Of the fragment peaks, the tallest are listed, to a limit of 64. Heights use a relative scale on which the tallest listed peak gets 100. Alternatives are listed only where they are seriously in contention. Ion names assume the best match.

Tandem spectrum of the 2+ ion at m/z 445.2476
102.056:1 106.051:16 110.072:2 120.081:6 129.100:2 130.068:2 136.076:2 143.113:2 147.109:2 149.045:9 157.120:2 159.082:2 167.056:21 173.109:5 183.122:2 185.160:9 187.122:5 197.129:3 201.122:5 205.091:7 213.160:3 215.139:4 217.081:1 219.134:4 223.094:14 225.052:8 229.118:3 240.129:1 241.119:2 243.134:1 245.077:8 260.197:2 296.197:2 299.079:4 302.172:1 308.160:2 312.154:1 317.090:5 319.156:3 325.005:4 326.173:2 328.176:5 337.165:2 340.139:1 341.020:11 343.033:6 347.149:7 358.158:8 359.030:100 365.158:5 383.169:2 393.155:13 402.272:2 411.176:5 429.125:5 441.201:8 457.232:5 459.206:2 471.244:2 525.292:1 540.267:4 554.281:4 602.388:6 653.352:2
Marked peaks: [(102.06, "immonium E"), (106.05, "y1+"), (201.12, "y2-H2O+"), (213.16, "b2+"), (219.13, "y2+"), (302.17, "y3-H2O+"), (457.23, "b4+"), (653.35, "b6-H2O+")]
Hits:
1. VLDELTLS [60%]
2. none of these [40%]
Measured neutral mass: 888.481 Da

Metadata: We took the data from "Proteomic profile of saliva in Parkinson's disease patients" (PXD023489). Sampled organism(s): Homo sapiens. Protease: trypsin. The peptides were measured on Q Exactive.